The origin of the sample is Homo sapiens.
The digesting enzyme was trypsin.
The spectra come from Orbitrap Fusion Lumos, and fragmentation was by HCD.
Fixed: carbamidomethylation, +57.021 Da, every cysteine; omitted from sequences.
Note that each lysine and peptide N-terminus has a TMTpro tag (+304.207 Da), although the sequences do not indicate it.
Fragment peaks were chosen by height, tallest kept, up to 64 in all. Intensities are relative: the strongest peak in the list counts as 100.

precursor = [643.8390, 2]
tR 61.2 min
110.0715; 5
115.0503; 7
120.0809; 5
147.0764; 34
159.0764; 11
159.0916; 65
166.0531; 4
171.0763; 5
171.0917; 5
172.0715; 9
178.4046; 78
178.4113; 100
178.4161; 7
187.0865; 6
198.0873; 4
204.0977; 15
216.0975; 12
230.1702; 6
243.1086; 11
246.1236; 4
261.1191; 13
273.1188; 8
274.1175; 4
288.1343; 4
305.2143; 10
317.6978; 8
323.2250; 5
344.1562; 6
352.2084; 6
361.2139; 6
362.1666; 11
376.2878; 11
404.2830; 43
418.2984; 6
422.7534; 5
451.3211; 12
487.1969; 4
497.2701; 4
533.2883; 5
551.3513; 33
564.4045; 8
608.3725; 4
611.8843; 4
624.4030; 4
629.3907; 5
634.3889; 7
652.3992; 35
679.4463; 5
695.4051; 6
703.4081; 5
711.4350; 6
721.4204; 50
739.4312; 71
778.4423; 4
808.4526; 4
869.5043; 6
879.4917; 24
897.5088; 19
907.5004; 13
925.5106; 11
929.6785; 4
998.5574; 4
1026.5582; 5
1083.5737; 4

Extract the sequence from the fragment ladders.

The 2+ precursor at m/z 643.8390 corresponds to a neutral mass of 1285.663 Da.

y series from the C-terminal end, starting value H2O + H+ (19.018):
y(n) 147.0764: +128.0586 = a gap that may be Q, or A + G (this step gives no order)
y(n) 204.0977: +57.0213 = G
y(n) 261.1191: +57.0214 = G
y(n) 362.1666: +101.0475 = T
Beyond the last y ion, up to the whole peptide (MH+): 924.50 = a gap of unknown composition

Beginning at a proton (1.007), read the b ions from the N-terminus:
b1 404.2830: +403.2757 = V with the terminal +304.21
b2 551.3513: +147.0683 = F
b3 652.3992: +101.0479 = T
b4 739.4312: +87.0320 = S
b5 925.5106: +186.0794 = W
b6 1026.5582: +101.0476 = T
b7 1083.5737: +57.0155 = G
MH+ minus water minus the last b ion: 185.09 = a gap that may be A + N, or G + Q (this step gives no order)

Combined: VFTSWTGG[128.0586]. These steps give only the mass of each gap.

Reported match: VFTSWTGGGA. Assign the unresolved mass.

- GA: calculated 128.059, observed 128.0586
Whole peptide: calculated 1285.663 Da, measured 1285.663.

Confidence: almost certain
Annotation: 115.0503 int(GG) | 120.0809 immonium F | 147.0764 y2 | 159.0764 int(TG) | 159.0916 immonium W | 172.0715 int(GGG) | 198.0873 int(TGG-H2O) | 204.0977 y3 | 216.0975 int(TGG) | 243.1086 y4-H2O | 246.1236 int(SW-CO) | 261.1191 y4 | 273.1188 int(TGGG) | 274.1175 int(SW) | 288.1343 int(WT) | 305.2143 tag ion | 344.1562 y5-H2O | 362.1666 y5 | 376.2878 a1 | 404.2830 b1 | 551.3513 b2 | 624.4030 a3 | 634.3889 b3-H2O | 652.3992 b3 | 711.4350 a4 | 721.4204 b4-H2O | 739.4312 b4 | 907.5004 b5-H2O | 925.5106 b5 | 998.5574 a6 | 1026.5582 b6 | 1083.5737 b7